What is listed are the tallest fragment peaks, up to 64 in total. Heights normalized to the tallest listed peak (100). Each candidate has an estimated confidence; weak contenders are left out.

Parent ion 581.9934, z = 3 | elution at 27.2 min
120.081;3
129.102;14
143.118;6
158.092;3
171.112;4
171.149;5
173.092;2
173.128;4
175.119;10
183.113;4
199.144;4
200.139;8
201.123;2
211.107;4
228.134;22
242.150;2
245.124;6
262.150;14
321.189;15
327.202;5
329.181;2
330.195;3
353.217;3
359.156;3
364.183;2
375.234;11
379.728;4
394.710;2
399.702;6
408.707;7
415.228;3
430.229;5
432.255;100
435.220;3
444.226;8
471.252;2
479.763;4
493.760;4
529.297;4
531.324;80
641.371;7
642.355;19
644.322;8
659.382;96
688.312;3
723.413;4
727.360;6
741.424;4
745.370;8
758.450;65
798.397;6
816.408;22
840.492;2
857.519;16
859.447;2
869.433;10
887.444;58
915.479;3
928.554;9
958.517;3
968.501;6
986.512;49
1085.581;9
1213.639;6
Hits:
- AKESLDTAAVVQVGISR: very high
Modified residues: none
Formula: C74H130N22O26
Calculated monoisotopic mass: 1742.9527 Da
Precursor mass error: +3.3 ppm
Share of listed intensity explained: 94%
Backbone bonds with an ion: 14 of 16
Species: Homo sapiens
Observed mass: 1742.958 Da
Order not shown by the fragments: A1-K2, S4-L5
Peak annotations: 143.118 is int. AV-CO | 158.092 is y1-NH3 | 171.112 is int. AV | 171.149 is int. VV-CO | 173.092 is int. TA | 173.128 is int. SL-CO | 175.119 is y1 | 183.113 is b2-NH3 | 199.144 is int. VV | 200.139 is b2 | 201.123 is int. SL | 228.134 is int. VQ | 242.150 is int. AAV | 245.124 is y2-NH3 | 262.150 is y2 | 321.189 is y6-H2O++ | 327.202 is int. VVQ | 329.181 is b3 | 330.195 is y6++ | 359.156 is int. DTAA | 364.183 is b7-H2O++ | 375.234 is y3 | 379.728 is y7++ | 399.702 is b8-H2O++ | 408.707 is b8++ | 415.228 is y4-NH3 | 432.255 is y4 | 435.220 is b9-H2O++ | 444.226 is b9++ | 493.760 is b10++ | 529.297 is b5 | 531.324 is y5 | 641.371 is y6-H2O | 642.355 is y6-NH3 | 644.322 is b6 | 659.382 is y6 | 727.360 is b7-H2O | 741.424 is y7-NH3 | 745.370 is b7 | 758.450 is y7 | 798.397 is b8-H2O | 816.408 is b8 | 840.492 is y8-NH3 | 857.519 is y8 | 859.447 is a9 | 869.433 is b9-H2O | 887.444 is b9 | 928.554 is y9 | 958.517 is a10 | 968.501 is b10-H2O | 986.512 is b10 | 1085.581 is b11 | 1213.639 is b12

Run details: Derived from Homo sapiens. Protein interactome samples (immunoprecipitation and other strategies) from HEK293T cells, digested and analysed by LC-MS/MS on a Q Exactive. Sample details: strain: HEK293T; material: cells. Peptides were generated by digestion with trypsin. For these spectra the fragmentation method was HCD.